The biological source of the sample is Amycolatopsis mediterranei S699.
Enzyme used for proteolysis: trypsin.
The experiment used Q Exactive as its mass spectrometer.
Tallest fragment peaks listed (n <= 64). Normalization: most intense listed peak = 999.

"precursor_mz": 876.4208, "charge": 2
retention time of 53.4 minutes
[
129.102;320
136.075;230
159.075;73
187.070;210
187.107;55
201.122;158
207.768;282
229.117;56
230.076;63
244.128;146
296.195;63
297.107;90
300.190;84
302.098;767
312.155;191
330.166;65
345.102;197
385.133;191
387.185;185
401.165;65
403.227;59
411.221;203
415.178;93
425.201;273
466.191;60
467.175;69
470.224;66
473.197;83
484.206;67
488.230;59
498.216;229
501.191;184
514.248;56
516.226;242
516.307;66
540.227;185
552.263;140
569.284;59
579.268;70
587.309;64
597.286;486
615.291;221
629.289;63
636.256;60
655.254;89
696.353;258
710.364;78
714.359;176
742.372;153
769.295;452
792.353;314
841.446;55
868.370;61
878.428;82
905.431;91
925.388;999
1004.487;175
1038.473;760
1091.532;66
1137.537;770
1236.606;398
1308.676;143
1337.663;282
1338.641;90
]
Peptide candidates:
1. GEDLTVVLGVNDDKYD [secure]
Modified residues: none
Elemental formula: C75H118N18O30
Precursor mass error: +0.5 ppm
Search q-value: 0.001
Peptide ends: one end was not made by the enzyme
Fragment ions:
[
129.102;320 <?>
136.075;230 <immonium Y>
159.075;73 <a_2>
187.070;210 <b_2>
187.107;55 <?>
201.122;158 <internal TV>
207.768;282 <?>
229.117;56 <internal DL>
230.076;63 <internal ND>
244.128;146 <internal DK>
296.195;63 <?>
297.107;90 <y_2>
300.190;84 <internal TVV>
302.098;767 <b_3>
312.155;191 <internal DLT-H2O>
330.166;65 <internal DLT>
345.102;197 <internal NDD>
385.133;191 <?>
387.185;185 <a_4>
401.165;65 <?>
403.227;59 <?>
411.221;203 <?>
415.178;93 <b_4>
425.201;273 <y_3>
466.191;60 <?>
467.175;69 <?>
470.224;66 <?>
473.197;83 <internal NDDK>
484.206;67 <?>
488.230;59 <a_5>
498.216;229 <b_5-H2O>
501.191;184 <?>
514.248;56 <?>
516.226;242 <b_5>
516.307;66 <?>
540.227;185 <y_4>
552.263;140 <?>
569.284;59 <?>
579.268;70 <?>
587.309;64 <?>
597.286;486 <b_6-H2O>
615.291;221 <b_6>
629.289;63 <?>
636.256;60 <?>
655.254;89 <y_5>
696.353;258 <b_7-H2O>
710.364;78 <?>
714.359;176 <b_7>
742.372;153 <?>
769.295;452 <y_6>
792.353;314 <?>
841.446;55 <?>
868.370;61 <y_7>
878.428;82 <?>
905.431;91 <?>
925.388;999 <y_8>
1004.487;175 <?>
1038.473;760 <y_9>
1091.532;66 <?>
1137.537;770 <y_10>
1236.606;398 <y_11>
1308.676;143 <?>
1337.663;282 <y_12>
1338.641;90 <?>
]